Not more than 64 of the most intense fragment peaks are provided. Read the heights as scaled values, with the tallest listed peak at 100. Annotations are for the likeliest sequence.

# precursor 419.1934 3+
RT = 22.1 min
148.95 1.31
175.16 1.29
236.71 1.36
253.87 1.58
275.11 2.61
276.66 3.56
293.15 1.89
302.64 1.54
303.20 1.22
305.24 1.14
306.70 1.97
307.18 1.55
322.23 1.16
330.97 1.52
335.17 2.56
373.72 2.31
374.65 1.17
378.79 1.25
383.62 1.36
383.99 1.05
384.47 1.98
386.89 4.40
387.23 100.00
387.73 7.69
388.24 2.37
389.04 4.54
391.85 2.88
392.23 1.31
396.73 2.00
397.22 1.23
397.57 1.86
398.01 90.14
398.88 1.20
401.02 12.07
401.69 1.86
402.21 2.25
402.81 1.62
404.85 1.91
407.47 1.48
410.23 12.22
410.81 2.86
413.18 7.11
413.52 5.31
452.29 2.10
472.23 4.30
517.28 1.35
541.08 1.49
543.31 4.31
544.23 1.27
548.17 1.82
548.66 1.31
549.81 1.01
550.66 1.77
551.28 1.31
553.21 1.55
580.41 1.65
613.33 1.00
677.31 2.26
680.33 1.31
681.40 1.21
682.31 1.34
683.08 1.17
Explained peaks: 543.31 is y4+, 472.23 is y3+, 335.17 is y2+, 452.29 is b1+, 544.23 is y4+ isotope
Leading candidate: [TMTpro]-M[Oxidation]TC[Carbamidomethyl]AHC[Carbamidomethyl]R [0.90]
PTMs: a TMTpro tag on the N-terminus, oxidation on M1, carbamidomethylation on C3 and carbamidomethylation on C6
Calculated mass: 1254.5592 Da
Precursor error: -0.7 ppm
Organism: Homo sapiens

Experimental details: Sample organism: Homo sapiens. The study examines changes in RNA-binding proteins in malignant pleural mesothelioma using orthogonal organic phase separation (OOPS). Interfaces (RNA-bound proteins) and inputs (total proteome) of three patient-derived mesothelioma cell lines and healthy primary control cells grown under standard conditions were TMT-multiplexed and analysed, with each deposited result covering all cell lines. Sample details: material: cultured cells; mixed conditions: mesothelioma patient-derived cell lines 7T, 8T, 13T and healthy primary control cells. Protease: trypsin. The spectra come from Orbitrap Fusion Lumos, and fragmentation was by CID. Expect fragment mass errors of up to 0.5 m/z.